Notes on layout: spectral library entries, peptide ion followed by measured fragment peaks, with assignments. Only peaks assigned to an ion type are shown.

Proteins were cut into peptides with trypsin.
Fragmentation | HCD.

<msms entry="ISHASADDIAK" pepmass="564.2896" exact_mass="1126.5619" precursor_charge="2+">
<Mz>84.082 86.097 88.040 110.072 129.102 130.087 147.113 173.129 201.124 218.151 296.134 331.234 338.184 409.218 464.230 507.747 719.353 790.398 797.345</Mz>
<RelativeIntensity>53 83 13 100 56 32 57 9 13 21 8 12 13 7 31 10 19 34 11</RelativeIntensity>
<assignment>"Imm-K-NH3" "Imm-L/I" "Imm-D" "Imm-H" "y1-H2O" "y1-NH3" "y1" "a2" "b2" "y2" "SHA internal" "y3" "b3" "b4" "y9^2+" "y10^2+" "y7" "y8" "b8"</assignment>
</msms>
Posterior probability: 0.99

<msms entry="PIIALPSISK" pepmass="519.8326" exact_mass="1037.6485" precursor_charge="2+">
<Mz>84.081 86.097 129.102 130.086 147.113 157.097 157.134 167.081 173.129 183.149 185.092 185.128 199.181 201.123 211.144 216.135 227.176 234.145 280.166 282.181 298.176 298.213 324.228 347.229 367.272 369.212 385.209 395.266 434.261 508.351 513.305 531.314 626.386 644.399 715.436 810.509 828.518 941.605</Mz>
<RelativeIntensity>4 35 6 2 6 1 2 3 2 100 6 5 3 2 48 2 3 12 7 3 5 5 8 4 1 2 5 8 2 2 5 40 1 10 16 1 29 5</RelativeIntensity>
<assignment>"Imm-K-NH3" "Imm-L/I" "y1-H2O" "y1-NH3" "y1" "PS-CO internal" "IA-CO internal" "PS-H2O internal" "SI-CO internal" "a2" "PS internal" "IA internal" "II-CO internal" "SI internal" "b2" "y2-H2O" "II internal" "y2" "LPS-H2O internal" "ALP internal" "LPS internal" "IIA internal" "b3" "y3" "a4" "ALPS internal" "PSIS internal" "b4" "y4" "b5" "y5-H2O" "y5" "y6-H2O" "y6" "y7" "y8-H2O" "y8" "y9"</assignment>
</msms>
Posterior probability: 0.99

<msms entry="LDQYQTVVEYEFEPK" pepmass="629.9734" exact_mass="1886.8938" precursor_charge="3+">
<Mz>130.087 136.076 147.113 201.124 226.155 229.118 244.093 244.166 249.124 264.135 265.118 275.102 277.119 292.129 293.112 355.198 357.177 373.208 392.185 404.144 407.156 420.188 422.155 440.184 492.247 520.273 521.227 569.224 648.298 649.318 731.336 749.352 812.383 830.403 848.415 923.411 941.424 1040.493</Mz>
<RelativeIntensity>7 48 16 31 15 30 19 100 7 5 17 12 13 14 24 32 30 7 6 12 8 6 14 7 7 23 6 10 11 25 26 16 49 9 6 8 33 41</RelativeIntensity>
<assignment>"y1-NH3" "Imm-Y" "y1" "a2" "y2-H2O" "b2" "DQ internal" "y2" "EF-CO internal" "QY-CO internal" "EY-CO internal" "EY-H2O internal" "EF internal" "QY internal" "EY internal" "y3-H2O" "b3" "y3" "VEY internal" "EYE-H2O internal" "DQY internal" "QYQ internal" "EYE internal" "YEF internal" "YQTV internal" "y4" "VEYE internal" "EYEF internal" "b5" "y5" "b6-H2O" "b6" "y6" "y13^2+" "b7" "y7-H2O" "y7" "y8"</assignment>
</msms>
Posterior probability: 0.99